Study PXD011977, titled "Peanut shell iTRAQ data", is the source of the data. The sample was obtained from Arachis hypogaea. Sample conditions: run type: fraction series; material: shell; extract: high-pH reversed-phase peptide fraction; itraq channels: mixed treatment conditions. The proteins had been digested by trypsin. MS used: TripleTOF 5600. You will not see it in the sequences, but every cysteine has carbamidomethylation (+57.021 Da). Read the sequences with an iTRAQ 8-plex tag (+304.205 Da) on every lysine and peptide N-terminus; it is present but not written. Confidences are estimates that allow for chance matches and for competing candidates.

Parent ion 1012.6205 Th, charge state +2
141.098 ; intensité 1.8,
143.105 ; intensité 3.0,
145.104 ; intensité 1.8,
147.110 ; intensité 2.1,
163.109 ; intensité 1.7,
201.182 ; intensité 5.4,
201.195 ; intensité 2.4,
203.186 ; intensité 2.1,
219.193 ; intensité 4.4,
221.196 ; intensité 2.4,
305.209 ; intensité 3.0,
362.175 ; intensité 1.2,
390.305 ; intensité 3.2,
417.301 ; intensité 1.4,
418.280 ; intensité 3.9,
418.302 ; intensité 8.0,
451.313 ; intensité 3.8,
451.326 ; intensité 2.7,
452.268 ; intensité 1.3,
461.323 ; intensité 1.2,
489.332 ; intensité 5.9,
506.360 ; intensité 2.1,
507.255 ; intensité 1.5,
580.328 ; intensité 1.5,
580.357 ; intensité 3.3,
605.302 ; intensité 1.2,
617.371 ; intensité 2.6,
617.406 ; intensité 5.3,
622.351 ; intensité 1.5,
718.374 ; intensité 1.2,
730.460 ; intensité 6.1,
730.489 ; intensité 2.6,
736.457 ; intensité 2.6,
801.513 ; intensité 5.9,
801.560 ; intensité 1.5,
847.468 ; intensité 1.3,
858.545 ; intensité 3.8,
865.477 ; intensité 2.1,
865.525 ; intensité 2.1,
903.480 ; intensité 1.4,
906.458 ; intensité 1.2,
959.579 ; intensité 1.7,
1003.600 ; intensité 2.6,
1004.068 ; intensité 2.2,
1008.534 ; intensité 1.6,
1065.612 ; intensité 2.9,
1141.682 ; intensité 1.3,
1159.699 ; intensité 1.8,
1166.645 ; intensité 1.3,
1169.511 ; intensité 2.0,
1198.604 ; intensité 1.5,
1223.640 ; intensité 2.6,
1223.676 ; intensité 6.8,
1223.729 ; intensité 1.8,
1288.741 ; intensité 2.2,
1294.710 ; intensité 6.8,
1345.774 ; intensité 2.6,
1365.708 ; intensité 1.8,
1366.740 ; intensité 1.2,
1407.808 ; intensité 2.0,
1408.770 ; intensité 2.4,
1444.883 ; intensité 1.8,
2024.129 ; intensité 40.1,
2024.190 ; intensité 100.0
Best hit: LAQLAGTSIEGVEK (99%)
Mass error: +24.2 ppm; Cleavages seen: 12 of 13; Precursor neutral mass: 2023.226 Da; Order not fixed by the main ion series: S8-I9
Interpreted peaks: [(451.313, "y1"), (580.357, "y2"), (736.457, "y4"), (865.477, "y5"), (1065.612, "y7"), (1166.645, "y8"), (1223.676, "y9"), (1294.710, "y10"), (1407.808, "y11"), (418.302, "b1"), (489.332, "b2"), (730.489, "b4"), (801.513, "b5"), (858.545, "b6"), (959.579, "b7"), (1159.699, "b9"), (1288.741, "b10"), (1345.774, "b11"), (847.468, "y5-18"), (1141.682, "b9-18"), (390.305, "a1"), (1003.600, "prec-18(2+)"), (1004.068, "prec-17(2+)"), (2024.190, "prec")]